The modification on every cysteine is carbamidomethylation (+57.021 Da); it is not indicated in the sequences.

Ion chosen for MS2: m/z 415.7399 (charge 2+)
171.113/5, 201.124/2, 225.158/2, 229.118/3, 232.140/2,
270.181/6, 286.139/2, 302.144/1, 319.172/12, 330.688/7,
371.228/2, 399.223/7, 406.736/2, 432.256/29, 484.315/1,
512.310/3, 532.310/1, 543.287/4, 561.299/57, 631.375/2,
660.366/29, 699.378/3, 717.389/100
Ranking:
  LGLDSLGR (confidence 0.80)
  LGLDLSGR (confidence 0.15)
The order of two neighbouring residues is in doubt.
Fragment annotation (first sequence):
171.113/5 (b2), 201.124/2 (int(SL)), 225.158/2 (unknown), 229.118/3 (int(LD)), 232.140/2 (y2),
270.181/6 (unknown), 286.139/2 (int(GLD)), 302.144/1 (unknown), 319.172/12 (unknown), 330.688/7 (y6(2+)),
371.228/2 (a4), 399.223/7 (b4), 406.736/2 (prec-18(2+)), 432.256/29 (y4), 484.315/1 (unknown),
512.310/3 (unknown), 532.310/1 (unknown), 543.287/4 (unknown), 561.299/57 (unknown), 631.375/2 (unknown),
660.366/29 (y6), 699.378/3 (y7-18), 717.389/100 (y7)

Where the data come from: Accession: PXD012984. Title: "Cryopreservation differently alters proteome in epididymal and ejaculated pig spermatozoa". Material from Sus scrofa domesticus was analysed. Sample details: material: spermatozoa. The enzyme used for digestion was trypsin. Instrument = TripleTOF 5600.